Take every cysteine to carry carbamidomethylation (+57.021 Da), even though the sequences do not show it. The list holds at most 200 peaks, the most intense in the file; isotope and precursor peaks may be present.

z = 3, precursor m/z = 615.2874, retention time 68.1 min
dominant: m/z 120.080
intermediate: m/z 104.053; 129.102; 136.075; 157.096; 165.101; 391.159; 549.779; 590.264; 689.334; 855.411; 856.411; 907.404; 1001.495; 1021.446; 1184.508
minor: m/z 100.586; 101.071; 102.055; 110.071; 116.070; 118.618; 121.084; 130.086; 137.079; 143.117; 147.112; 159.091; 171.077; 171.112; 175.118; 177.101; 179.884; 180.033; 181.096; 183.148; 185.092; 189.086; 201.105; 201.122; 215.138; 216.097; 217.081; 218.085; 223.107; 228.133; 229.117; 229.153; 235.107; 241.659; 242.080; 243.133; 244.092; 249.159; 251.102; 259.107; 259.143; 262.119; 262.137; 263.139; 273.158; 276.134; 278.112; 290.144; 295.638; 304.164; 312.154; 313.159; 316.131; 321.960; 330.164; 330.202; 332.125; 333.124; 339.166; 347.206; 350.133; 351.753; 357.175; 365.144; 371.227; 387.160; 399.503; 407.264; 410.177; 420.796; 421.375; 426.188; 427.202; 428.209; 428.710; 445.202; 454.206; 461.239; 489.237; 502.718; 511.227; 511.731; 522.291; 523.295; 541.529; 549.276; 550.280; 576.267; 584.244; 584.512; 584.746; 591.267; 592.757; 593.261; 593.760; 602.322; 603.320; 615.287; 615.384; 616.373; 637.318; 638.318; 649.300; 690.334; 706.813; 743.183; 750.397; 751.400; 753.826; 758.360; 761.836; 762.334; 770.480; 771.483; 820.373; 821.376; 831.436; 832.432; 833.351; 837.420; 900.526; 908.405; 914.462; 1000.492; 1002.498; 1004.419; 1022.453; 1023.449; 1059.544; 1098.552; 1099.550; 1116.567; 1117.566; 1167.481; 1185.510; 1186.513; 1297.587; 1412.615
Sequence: GVFQDIYNSMVYHDR
Confidence: secure, 99%
Alternatives: none found
Modifications: none; Molecular formula: C82H118N22O25S; Theoretical neutral mass: 1842.8359 Da; Share of listed intensity explained: 54%; Bonds covered: 13 of 14; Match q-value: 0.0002; Observed mass: 1842.840 Da; Specificity: one end was not made by the enzyme; Residues the ladder does not order: G1-V2
Annotated peaks:
101.071  imm Q
104.053  imm M
110.071  imm H
120.080  imm F
121.084  imm F 13C
129.102  a2
136.075  imm Y
137.079  imm Y 13C
157.096  b2
175.118  y1
201.122  DI-CO internal
216.097  QD-CO internal
229.117  DI internal
244.092  QD internal
263.139  VY internal
276.134  FQ internal
278.112  YN internal
290.144  y2
295.638  y4²⁺
304.164  b3
357.175  QDI internal
365.144  YNS internal
391.159  FQD internal
410.177  y3-NH3
427.202  y3
445.202  y7-H2O²⁺
454.206  y7²⁺
502.718  y8-NH3²⁺
511.227  y8²⁺
511.731  y8²⁺ 13C
584.244  y9-NH3²⁺
584.746  y9-NH3²⁺ 13C
590.264  y4
591.267  y4 13C
592.757  y9²⁺
593.261  y9²⁺ 13C
593.760  y9²⁺ 13C2
615.287  precursor³⁺
649.300  y10²⁺
689.334  y5
690.334  y5 13C
706.813  y11²⁺
761.836  y12-H2O²⁺
762.334  y12-NH3²⁺
820.373  y6
821.376  y6 13C
907.404  y7
908.405  y7 13C
1004.419  y8-NH3
1021.446  y8
1022.453  y8 13C
1023.449  y8 13C2
1167.481  y9-NH3
1184.508  y9
1185.510  y9 13C
1186.513  y9 13C2
1297.587  y10
1412.615  y11

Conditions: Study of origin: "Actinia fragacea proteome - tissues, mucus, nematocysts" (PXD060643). Sample: Actinia fragacea. Recorded for this sample: extract: SDT buffer protein extract, trypsin digest. For digestion, trypsin was used. Spectra from Q Exactive HF.